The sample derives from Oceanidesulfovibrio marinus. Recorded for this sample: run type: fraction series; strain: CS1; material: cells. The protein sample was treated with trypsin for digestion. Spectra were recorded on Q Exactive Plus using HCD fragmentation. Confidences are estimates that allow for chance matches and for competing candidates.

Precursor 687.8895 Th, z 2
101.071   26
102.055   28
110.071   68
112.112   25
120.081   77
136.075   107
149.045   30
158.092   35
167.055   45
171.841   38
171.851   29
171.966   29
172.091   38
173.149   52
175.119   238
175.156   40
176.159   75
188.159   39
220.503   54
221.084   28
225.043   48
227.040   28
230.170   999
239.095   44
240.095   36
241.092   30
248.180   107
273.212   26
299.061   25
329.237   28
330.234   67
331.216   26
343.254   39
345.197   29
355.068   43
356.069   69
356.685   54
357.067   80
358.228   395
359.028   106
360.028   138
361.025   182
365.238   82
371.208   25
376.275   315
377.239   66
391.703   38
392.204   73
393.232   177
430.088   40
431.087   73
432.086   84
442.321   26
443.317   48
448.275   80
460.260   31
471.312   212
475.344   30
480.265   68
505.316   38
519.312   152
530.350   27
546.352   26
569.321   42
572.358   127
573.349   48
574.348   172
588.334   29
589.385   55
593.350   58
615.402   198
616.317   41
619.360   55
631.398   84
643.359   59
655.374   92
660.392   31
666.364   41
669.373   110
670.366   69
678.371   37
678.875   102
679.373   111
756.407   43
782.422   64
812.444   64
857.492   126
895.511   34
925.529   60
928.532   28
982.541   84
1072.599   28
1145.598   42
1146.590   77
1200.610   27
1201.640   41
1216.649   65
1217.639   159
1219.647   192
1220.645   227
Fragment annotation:
Imm-E: 102.06
Imm-Y: 136.08
cleaved tag: 230.17
a1: 365.24
y1: 376.28
b1: 393.23
b2: 480.27
y2: 505.32
b3: 593.35
y3: 619.36
prec-H2O(2+): 678.88
prec-NH3(2+): 679.37
b4: 756.41
y4: 782.42
y5: 895.51
y6: 982.54
Top candidate: (+229.16)-YSLYNEK(+229.16)
Posterior probability: 85%
Next best: another sequence or form (15%)
Modifications: a TMT 6/10/11-plex tag on the N-terminus and a TMT 6/10/11-plex tag on K7
Elemental formula: C58[13C]8H101N11[15N]2O18
Calculated monoisotopic mass: 1373.7597 Da
Explained intensity: 28%
Bond coverage: 6 of 6
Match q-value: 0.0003
Species: Oceanidesulfovibrio marinus
Observed mass: 1373.764 Da
Stretches of unproven order: none